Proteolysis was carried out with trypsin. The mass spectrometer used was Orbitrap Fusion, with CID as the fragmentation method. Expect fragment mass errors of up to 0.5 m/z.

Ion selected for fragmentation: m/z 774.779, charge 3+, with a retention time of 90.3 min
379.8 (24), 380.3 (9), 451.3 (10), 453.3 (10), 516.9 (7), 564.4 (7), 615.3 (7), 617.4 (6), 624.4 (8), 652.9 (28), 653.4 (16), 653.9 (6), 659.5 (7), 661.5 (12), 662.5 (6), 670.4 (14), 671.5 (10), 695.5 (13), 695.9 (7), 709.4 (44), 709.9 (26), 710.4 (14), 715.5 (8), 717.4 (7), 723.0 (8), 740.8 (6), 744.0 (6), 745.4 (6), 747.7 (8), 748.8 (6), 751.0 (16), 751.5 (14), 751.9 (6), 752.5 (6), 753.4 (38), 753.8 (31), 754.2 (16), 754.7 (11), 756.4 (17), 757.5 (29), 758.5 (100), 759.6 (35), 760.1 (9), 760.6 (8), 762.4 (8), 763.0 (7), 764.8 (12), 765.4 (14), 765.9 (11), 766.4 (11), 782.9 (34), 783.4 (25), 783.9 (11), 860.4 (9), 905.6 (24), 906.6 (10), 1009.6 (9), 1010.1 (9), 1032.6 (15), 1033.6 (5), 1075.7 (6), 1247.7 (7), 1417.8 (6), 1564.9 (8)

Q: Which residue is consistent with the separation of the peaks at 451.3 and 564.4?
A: The separation is 113.1, consistent with leucine or isoleucine (L/I) at residue mass 113.1.

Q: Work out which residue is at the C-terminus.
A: Lysine (K)

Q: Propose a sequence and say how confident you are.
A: {"[+304.2054]-TREELVSQGIM[+15.9949]PPLK[+304.2054]": 0.99}

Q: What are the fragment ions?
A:
758.5: y4
709.4: b10²⁺
759.6: y4 M+1
782.9: b11²⁺
652.9: b9²⁺
905.6: y5
379.8: y4²⁺
1032.6: b6
695.5: y10²⁺
661.5: y3
451.3: y1
453.3: y5²⁺
906.6: y5 M+1
1564.9: b11
624.4: b8²⁺
1247.7: b8
564.4: y2
615.3: b8-H2O²⁺
516.9: b6²⁺
1417.8: b10
662.5: y3 M+1
1075.7: y7
1033.6: b6 M+1

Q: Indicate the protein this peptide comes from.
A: Myocardin-related transcription factor A (Mrtfa, Q8K4J6), residues 26 to 40.